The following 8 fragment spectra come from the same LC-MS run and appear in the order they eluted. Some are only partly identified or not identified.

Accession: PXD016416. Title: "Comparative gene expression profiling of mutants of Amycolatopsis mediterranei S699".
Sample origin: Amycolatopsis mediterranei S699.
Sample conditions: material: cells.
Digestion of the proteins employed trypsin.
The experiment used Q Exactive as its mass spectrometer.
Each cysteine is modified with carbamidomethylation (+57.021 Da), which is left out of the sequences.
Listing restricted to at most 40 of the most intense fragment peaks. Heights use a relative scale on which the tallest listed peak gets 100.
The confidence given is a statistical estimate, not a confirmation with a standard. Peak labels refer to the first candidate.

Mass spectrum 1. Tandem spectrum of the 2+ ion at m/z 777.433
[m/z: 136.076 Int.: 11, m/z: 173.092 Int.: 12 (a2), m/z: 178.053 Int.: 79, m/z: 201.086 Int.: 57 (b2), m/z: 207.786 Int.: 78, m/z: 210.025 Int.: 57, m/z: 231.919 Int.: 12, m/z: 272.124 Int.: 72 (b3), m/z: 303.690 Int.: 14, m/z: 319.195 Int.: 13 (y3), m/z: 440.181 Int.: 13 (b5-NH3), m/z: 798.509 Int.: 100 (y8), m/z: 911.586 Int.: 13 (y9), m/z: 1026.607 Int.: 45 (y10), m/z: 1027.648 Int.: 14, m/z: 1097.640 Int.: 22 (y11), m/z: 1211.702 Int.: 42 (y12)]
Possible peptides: {"AEAANADLPVIAVTAK": "firm"}

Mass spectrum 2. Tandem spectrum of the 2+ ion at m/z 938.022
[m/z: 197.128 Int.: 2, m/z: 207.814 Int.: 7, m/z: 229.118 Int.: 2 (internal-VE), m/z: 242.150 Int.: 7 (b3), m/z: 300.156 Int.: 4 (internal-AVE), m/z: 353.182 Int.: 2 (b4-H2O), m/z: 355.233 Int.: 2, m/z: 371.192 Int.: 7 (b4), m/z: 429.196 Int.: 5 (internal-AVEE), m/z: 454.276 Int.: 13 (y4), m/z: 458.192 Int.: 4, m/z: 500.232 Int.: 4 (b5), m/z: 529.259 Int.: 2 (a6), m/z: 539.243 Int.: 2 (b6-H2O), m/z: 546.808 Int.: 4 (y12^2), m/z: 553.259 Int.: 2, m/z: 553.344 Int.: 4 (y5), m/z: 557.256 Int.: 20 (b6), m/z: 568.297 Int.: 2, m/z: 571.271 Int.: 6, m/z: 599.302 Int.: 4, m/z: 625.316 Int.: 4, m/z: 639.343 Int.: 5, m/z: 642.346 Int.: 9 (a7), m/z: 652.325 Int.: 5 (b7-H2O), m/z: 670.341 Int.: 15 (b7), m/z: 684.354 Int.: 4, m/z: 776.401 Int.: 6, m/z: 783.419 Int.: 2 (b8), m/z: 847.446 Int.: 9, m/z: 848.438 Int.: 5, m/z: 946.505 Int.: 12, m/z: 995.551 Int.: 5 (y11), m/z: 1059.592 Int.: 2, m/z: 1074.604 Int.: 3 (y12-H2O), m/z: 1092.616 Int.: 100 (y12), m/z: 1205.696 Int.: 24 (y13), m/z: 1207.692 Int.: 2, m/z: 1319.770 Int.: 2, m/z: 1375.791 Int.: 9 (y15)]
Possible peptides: {"AAVEEGILPGGGSALVHAVK": "good"}

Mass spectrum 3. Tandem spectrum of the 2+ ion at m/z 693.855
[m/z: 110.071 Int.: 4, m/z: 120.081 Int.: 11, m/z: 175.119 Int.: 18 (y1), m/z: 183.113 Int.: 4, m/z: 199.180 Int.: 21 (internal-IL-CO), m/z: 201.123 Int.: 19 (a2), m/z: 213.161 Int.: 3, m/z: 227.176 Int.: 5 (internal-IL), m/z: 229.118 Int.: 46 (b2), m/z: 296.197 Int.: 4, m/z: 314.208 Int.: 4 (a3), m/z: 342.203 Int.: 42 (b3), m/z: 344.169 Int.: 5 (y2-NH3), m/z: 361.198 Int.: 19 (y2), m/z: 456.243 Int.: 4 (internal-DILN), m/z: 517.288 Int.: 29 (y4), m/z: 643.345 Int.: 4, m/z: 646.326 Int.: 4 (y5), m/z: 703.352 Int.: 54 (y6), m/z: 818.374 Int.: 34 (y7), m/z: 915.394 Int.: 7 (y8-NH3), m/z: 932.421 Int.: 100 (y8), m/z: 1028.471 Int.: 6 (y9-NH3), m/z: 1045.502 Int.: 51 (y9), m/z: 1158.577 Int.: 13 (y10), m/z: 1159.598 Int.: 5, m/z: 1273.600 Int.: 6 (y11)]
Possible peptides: {"LDILNDGEGVWR": "firm"}

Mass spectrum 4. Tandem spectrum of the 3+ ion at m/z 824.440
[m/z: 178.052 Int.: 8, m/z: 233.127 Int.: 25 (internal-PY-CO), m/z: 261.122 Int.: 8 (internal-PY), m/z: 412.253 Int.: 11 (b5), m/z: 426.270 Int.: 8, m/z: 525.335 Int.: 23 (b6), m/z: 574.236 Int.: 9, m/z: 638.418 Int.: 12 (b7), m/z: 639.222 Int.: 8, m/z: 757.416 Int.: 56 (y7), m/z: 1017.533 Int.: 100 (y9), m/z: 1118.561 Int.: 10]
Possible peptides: {"VAGALLISEELDAATPYPGSLEVR": "tentative"}

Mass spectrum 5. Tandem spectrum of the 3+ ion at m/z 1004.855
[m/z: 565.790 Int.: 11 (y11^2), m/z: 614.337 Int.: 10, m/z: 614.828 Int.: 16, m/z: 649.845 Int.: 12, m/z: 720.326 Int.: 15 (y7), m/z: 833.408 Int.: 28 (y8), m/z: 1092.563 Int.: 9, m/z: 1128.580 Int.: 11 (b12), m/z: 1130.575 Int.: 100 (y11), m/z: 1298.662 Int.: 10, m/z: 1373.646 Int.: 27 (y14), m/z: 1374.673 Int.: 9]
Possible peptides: {"AVGIDLGTTNSVVAVLEGGEPTVIANSEGSR": "tentative"}

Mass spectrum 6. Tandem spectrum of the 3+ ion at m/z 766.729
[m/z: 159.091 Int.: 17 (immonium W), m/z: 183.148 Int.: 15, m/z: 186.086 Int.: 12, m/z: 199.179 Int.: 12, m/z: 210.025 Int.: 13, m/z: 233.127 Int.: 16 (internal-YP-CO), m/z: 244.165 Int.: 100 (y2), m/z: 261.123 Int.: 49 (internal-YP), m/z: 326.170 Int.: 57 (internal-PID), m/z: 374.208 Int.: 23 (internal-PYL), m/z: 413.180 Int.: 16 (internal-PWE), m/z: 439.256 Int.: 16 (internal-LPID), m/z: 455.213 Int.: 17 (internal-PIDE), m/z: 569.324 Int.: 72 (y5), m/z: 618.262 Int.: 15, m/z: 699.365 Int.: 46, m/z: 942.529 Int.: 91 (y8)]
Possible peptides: {"AGVPIDEYPWEVPYLPIDPK": "tentative"}

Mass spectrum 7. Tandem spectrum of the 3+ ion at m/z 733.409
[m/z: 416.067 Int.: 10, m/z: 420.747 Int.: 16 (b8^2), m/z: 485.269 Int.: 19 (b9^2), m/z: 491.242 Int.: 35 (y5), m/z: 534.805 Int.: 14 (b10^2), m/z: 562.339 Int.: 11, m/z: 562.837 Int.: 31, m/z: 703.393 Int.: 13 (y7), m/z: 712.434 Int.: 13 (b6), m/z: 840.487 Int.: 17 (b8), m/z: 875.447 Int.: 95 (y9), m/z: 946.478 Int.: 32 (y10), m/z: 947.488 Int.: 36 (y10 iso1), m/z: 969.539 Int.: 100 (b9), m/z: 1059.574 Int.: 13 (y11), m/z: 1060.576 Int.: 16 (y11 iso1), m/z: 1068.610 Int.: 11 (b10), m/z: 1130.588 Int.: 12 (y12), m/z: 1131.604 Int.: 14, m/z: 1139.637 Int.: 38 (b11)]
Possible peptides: {"RLSELLGAEVALAGDLVGESAK": "good"}

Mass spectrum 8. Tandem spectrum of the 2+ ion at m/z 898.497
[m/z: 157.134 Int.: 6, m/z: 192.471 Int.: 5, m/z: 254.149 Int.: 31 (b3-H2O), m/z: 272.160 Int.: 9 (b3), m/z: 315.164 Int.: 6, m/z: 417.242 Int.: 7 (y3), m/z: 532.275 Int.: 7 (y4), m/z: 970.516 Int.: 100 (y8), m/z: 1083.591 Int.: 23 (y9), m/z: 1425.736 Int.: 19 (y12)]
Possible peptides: {"ATVVNDLLPLLDDLER": "good"}